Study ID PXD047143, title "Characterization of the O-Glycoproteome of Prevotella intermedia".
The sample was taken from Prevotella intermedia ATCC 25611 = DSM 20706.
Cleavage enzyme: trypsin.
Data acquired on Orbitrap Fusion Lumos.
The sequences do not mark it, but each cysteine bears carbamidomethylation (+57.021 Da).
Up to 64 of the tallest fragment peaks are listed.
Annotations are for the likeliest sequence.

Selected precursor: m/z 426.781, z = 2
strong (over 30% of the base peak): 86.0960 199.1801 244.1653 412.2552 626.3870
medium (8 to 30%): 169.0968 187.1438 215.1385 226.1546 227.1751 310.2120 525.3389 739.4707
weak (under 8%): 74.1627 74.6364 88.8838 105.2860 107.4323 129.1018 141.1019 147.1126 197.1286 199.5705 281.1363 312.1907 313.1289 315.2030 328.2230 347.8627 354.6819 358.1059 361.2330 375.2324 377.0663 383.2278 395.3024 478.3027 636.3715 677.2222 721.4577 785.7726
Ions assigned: 147.1126 (y1); 244.1653 (y2); 315.2030 (y3); 412.2552 (y4); 525.3389 (y5); 626.3870 (y6); 739.4707 (y7); 227.1751 (b2); 328.2230 (b3); 129.1018 (y1-H2O); 226.1546 (y2-H2O); 721.4577 (y7-H2O); 361.2330 (y7-H2O^2); 310.2120 (b3-H2O); 199.1801 (a2); 141.1019 (int(PA-CO)); 169.0968 (int(PA)); 187.1438 (int(LT-CO)); 197.1286 (int(LT-H2O)); 215.1385 (int(LT)); 312.1907 (int(TLP)); 383.2278 (int(TLPA)); 86.0960 (immonium L/I)
Best candidate: LLTLPAPK
Posterior probability: 99%
Alternatives: none found
PTMs: none | Monoisotopic mass: 851.5480 Da | Backbone bonds with an ion: 7 of 7 | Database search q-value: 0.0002 | Observed mass: 851.547 Da